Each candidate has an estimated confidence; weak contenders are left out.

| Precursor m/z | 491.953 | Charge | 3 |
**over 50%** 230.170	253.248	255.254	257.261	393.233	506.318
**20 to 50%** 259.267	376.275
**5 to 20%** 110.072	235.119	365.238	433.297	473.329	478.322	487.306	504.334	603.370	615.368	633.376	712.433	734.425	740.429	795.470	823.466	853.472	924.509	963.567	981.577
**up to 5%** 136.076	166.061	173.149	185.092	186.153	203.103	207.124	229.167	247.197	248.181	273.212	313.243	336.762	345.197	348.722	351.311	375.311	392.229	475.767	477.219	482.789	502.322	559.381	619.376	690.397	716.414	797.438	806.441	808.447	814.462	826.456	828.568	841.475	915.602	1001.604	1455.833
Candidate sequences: {"[TMT6plex]-YLPHTEQK[TMT6plex]": "secure, 99%"}
PTMs: a TMT 6/10/11-plex tag on the N-terminus and a TMT 6/10/11-plex tag on K8; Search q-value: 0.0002; From protein: Cyanate hydratase (CYN, A0A9D4W7E6); Residues: 144-151
Ion assignments:
| m/z | ion |
|---|---|
| 506.32 | b2 |
| 230.17 | intact tag |
| 393.23 | b1 |
| 376.28 | y1 |
| 504.33 | y2 |
| 110.07 | imm(H) |
| 734.43 | y4 |
| 633.38 | y3 |
| 478.32 | a2 |
| 365.24 | a1 |
| 712.43 | a4 |
| 603.37 | b3 |
| 740.43 | b4 |
| 853.47 | y5-H2O |
| 487.31 | y2-NH3 |
| 823.47 | b5-H2O |
| 615.37 | y3-H2O |
| 841.48 | b5 |
| 716.41 | y4-H2O |
| 475.77 | y6-H2O^2+ |
| 136.08 | imm(Y) |

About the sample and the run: The sample analysed here came from Lathyrus oleraceus subsp. oleraceus. Experimental condition: material: seed protein isolate. Protease used: trypsin. Spectra were acquired on Q Exactive.